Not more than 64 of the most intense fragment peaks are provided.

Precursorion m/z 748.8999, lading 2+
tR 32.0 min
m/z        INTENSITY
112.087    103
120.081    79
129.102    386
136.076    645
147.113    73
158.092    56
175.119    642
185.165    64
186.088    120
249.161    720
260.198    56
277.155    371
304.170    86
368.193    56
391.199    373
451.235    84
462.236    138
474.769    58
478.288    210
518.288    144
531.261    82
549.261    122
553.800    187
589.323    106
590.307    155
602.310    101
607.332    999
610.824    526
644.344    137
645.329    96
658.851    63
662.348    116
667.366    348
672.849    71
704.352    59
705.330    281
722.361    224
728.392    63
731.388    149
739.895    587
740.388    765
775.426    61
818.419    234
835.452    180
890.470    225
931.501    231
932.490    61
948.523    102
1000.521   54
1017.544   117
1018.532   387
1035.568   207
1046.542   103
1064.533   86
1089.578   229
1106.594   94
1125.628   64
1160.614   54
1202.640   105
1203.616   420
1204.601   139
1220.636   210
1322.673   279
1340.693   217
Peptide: YLNASLLDEFRR
Probability: 99%
Formula: C67H105N19O20 | Error: +4.6 ppm | Intensity explained: 86% | Bond coverage: 10 of 11 | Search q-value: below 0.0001 | Protein: Type 2 DNA topoisomerase 6 subunit B (top6B, Q6LYK2) | Location: 386-397
Interpreted peaks:
y1: 175.119
y3: 478.288
y4: 607.332
y5: 722.361
y6: 835.452
y7: 948.523
y7^2+: 474.769
y8: 1035.568
y8^2+: 518.288
y9: 1106.594
y9^2+: 553.800
y10: 1220.636
y10^2+: 610.824
y11^2+: 667.366
b2: 277.155
b3: 391.199
b4: 462.236
b5: 549.261
b6: 662.348
b7: 775.426
b8: 890.470
b11: 1322.673
y1-17: 158.092
y4-18: 589.323
y4-17: 590.307
y5-18: 704.352
y5-17: 705.330
y6-17: 818.419
y7-17: 931.501
y8-18: 1017.544
y8-17: 1018.532
y9-17: 1089.578
y10-18: 1202.640
y10-17: 1203.616
y10-17^2+: 602.310
y11-17^2+: 658.851
b5-18: 531.261
b6-18: 644.344
b6-17: 645.329
a2: 249.161
precursor-18^2+: 739.895
precursor-17^2+: 740.388
int. NA: 186.088
imm(R-17): 112.087
imm(F): 120.081
imm(Y): 136.076

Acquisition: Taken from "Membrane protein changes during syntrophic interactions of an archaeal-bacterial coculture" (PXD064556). Species listed for the study: Nitratidesulfovibrio vulgaris str. Hildenborough and Methanococcus maripaludis S2. The sample: treatment: monoculture; material: whole cells; medium: CCMA medium, anaerobic, 37 °C; time: stationary phase. The proteins underwent trypsin digestion. Acquisition: HCD on Orbitrap Exploris 480.